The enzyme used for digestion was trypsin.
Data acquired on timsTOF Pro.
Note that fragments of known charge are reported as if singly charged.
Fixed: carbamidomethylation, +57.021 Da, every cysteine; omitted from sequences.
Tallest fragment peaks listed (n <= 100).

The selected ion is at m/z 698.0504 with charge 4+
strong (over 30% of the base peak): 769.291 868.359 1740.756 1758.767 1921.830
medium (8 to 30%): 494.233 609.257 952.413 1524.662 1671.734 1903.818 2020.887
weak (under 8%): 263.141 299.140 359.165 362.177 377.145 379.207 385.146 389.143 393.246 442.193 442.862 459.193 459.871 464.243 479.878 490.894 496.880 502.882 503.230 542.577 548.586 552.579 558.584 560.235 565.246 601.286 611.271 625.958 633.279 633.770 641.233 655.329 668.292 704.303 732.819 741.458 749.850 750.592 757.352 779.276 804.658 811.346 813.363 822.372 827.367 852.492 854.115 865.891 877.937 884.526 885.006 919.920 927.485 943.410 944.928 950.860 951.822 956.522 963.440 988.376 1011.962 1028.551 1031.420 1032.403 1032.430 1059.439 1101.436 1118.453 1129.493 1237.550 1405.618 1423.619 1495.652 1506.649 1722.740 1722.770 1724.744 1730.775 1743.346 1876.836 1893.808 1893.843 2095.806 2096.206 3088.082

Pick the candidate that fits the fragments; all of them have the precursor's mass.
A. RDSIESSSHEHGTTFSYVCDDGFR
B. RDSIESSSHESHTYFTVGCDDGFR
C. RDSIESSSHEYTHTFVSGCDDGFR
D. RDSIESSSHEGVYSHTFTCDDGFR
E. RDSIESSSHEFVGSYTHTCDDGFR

A; RDSIESSSHEHGTTFSYVCDDGFR. Matched b and y ions: 17 for A, 8 for B, 9 for C, 10 for D and 8 for E.

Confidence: 99%
Peak identities: {"y3": 379.207, "y4": 494.233, "y5": 609.257, "y6": 769.291, "y6++": 385.146, "y7": 868.359, "y8": 1031.420, "y9": 1118.453, "b3": 359.165, "b5": 601.286, "b11++": 633.279, "b13": 1423.619, "b14": 1524.662, "b15": 1671.734, "b16": 1758.767, "b17": 1921.830, "b18": 2020.887, "y3-NH3": 362.177, "y9-NH3": 1101.436, "b7-H2O": 757.352, "b13-H2O": 1405.618, "b14-H2O": 1506.649, "b15-H2O++": 827.367, "b16-H2O": 1740.756, "b17-H2O": 1903.818, "b17-H2O++": 952.413, "a16": 1730.775}